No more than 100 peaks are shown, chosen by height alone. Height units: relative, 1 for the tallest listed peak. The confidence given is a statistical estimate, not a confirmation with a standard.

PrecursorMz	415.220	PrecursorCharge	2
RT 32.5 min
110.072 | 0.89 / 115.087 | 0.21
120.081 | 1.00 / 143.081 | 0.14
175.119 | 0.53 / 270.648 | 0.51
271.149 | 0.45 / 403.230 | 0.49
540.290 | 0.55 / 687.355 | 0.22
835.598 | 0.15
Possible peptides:
- AAFHLDR | very likely
Elemental formula: C37H56N12O10
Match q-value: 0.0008
Measured neutral mass: 828.425 Da
Specificity: one end was not made by the enzyme
Stretches of unproven order: F3-H4
Ion assignments: 110.072 imm(H), 115.087 a2, 120.081 imm(F), 143.081 b2, 175.119 y1, 270.648 b5 2+, 403.230 y3, 540.290 b5, 687.355 y5

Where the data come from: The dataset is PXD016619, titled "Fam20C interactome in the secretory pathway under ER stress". The sample analysed here came from Homo sapiens. The sample: strain: HepG2; material: cells; genotype: FLAG-tagged Fam20C overexpression; extract: anti-FLAG immunoprecipitation, in-gel digest. Digestion of the proteins employed trypsin. The mass spectrometer used was Q Exactive, with HCD as the fragmentation method.